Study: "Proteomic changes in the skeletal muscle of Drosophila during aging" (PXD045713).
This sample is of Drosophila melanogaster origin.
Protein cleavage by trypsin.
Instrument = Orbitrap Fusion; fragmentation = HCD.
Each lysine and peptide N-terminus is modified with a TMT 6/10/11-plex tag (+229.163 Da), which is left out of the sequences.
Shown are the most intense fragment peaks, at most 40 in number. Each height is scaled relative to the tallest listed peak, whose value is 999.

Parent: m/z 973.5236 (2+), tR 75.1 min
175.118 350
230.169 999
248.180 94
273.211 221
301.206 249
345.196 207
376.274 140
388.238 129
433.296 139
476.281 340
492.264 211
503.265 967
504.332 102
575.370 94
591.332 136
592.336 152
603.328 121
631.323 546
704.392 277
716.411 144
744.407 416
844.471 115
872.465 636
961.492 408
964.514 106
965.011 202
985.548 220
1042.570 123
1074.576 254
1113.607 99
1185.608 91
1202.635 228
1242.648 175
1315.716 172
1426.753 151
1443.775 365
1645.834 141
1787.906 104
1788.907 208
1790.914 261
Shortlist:
* ASDQLQIGAEVETSLR	confident
Mods: only the fixed ones
Monoisotopic mass: 1945.0319 Da
Bond coverage: 12 of 15
Observed mass: 1945.033 Da
Residues the ladder does not order: V11-E12, T13-L15
Peak assignments:
175.118  y1
230.169  cleaved tag
273.211  a1
301.206  b1
388.238  b2
476.281  y4
503.265  b3
603.328  a4
631.323  b4
704.392  y6
716.411  a5
744.407  b5
844.471  a6
872.465  b6
961.492  y9
964.514  parent-H2O++
965.011  parent-NH3++
985.548  b7
1042.570  b8
1074.576  y10
1113.607  b9
1185.608  y11-NH3
1202.635  y11
1242.648  b10
1315.716  y12
1426.753  y13-NH3
1443.775  y13
1645.834  y15